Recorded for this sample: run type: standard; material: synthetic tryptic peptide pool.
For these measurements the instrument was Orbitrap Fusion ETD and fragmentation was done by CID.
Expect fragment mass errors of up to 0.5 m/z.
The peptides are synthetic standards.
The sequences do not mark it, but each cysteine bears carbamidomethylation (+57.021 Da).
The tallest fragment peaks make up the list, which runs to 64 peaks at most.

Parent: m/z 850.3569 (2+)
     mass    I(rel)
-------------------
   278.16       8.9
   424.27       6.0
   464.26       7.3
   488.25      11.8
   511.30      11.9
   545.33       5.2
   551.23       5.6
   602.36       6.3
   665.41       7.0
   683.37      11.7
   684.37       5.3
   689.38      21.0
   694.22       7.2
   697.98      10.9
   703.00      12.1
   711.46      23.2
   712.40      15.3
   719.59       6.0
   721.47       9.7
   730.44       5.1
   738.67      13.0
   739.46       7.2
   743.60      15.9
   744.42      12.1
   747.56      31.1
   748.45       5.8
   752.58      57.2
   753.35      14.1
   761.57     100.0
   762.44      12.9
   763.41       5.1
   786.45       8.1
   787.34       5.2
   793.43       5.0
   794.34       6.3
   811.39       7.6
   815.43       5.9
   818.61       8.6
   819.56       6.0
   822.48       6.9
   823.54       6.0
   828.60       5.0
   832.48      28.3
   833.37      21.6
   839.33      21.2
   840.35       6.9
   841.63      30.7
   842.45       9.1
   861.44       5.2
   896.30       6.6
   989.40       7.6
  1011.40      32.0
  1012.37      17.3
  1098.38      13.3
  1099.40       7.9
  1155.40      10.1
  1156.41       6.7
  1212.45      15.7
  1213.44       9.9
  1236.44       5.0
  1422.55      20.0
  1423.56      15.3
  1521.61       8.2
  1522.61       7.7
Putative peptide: YGKDSCQGDSGGPLVC
Match probability: 99%
PTMs: only the fixed ones | Explained intensity: 59% | Bonds covered: 11 of 15 | Termini: one end was not made by the enzyme | Residues whose order the peaks leave open: Y1-D4, P13-L14
Ion assignments: y2 at 278.16; b4 at 464.26; y4 at 488.25; y5 at 545.33; b5 at 551.23; y6 at 602.36; a6 at 683.37; y7 at 689.38; b6-NH3 at 694.22; b15-H2O^2 at 752.58; b15^2 at 761.57; a7 at 811.39; b7 at 839.33; b7 M+1 at 840.35; parent-H2O^2 at 841.63; y9 at 861.44; b8 at 896.30; y10 at 989.40; b9 at 1011.40; b9 M+1 at 1012.37; b10 at 1098.38; b10 M+1 at 1099.40; b11 at 1155.40; b11 M+1 at 1156.41; b12 at 1212.45; b12 M+1 at 1213.44; y12 at 1236.44; b14 at 1422.55; b14 M+1 at 1423.56; b15 at 1521.61; b15 M+1 at 1522.61